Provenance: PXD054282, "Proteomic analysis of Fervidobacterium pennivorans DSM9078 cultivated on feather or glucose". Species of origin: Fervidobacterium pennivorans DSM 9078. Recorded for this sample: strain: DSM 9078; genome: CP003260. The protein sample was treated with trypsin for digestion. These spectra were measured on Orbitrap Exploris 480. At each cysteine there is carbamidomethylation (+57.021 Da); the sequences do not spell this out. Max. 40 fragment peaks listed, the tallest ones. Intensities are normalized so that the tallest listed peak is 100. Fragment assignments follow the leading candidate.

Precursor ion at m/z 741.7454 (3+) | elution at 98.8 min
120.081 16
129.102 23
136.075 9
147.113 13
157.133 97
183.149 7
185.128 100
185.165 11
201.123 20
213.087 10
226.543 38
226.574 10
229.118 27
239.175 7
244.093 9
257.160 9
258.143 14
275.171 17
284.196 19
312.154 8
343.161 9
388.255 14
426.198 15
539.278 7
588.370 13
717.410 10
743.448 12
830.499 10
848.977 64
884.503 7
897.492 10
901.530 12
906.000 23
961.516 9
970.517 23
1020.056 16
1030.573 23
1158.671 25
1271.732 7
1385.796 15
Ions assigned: y1+ at 147.113; y2+ at 275.171; y3+ at 388.255; y5+ at 588.370; y6+ at 717.410; y7+ at 830.499; y8+ at 901.530; y9+ at 1030.573; y10+ at 1158.671; y12+ at 1385.796; y15++ at 848.977; y16++ at 906.000; y17++ at 970.517; y18++ at 1020.056; b2+ at 185.128; b3+ at 284.196; y1-H2O+ at 129.102; y2-H2O+ at 257.160; y2-NH3+ at 258.143; y8-NH3+ at 884.503; y16-NH3++ at 897.492; y17-H2O++ at 961.516; a2+ at 157.133; internal SL at 201.123; internal PD at 213.087; internal VE at 229.118; internal EN at 244.093; internal PDV at 312.154; internal VEN at 343.161; internal NPDV at 426.198; internal PDVNI at 539.278
Assignment: ALVENPDVNIKEALESLLQK (confidence 0.99)
PTMs: none | Molecular formula: C98H167N25O33 | Bonds covered: 14 of 19 | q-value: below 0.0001 | Taxon: Fervidobacterium pennivorans